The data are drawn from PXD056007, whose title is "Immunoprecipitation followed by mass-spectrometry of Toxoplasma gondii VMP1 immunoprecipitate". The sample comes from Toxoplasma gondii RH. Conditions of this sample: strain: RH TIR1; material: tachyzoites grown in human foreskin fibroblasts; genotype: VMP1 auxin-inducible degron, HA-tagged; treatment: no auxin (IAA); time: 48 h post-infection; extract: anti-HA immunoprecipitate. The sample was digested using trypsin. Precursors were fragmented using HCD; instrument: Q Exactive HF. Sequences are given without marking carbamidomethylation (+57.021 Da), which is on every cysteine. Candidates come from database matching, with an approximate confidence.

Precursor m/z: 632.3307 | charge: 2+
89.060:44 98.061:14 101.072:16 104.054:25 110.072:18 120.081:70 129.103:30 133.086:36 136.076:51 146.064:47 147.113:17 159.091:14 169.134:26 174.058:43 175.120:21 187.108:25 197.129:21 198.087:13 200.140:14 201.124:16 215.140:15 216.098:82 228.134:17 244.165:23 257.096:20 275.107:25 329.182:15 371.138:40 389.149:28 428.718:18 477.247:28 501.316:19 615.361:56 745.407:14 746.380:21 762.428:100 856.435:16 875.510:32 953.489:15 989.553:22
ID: [Acetyl]-MTNLFNTRPK, very strong
Modifications: acetylation on the N-terminus | Calculated mass: 1262.6441 Da | Precursor error: +2.1 ppm | Backbone bonds with an ion: 8 of 9 | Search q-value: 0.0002 | Protein: 40S ribosomal protein S29, putative (BN1205_102430, A0A0F7UYM7) | Position in protein: 1-10 | Species: Toxoplasma gondii | Order not fixed by the main ion series: T7-R8
Peak identities: 104.054: immonium M | 120.081: immonium F | 129.103: y1-H2O | 146.064: a1 | 147.113: y1 | 174.058: b1 | 198.087: TN-H2O internal | 200.140: NL-CO internal | 216.098: TN internal | 228.134: NL internal | 244.165: y2 | 257.096: b2-H2O | 275.107: b2 | 329.182: TNL internal | 371.138: b3-H2O | 389.149: b3 | 501.316: y4 | 615.361: y5 | 745.407: y6-NH3 | 762.428: y6 | 875.510: y7 | 989.553: y8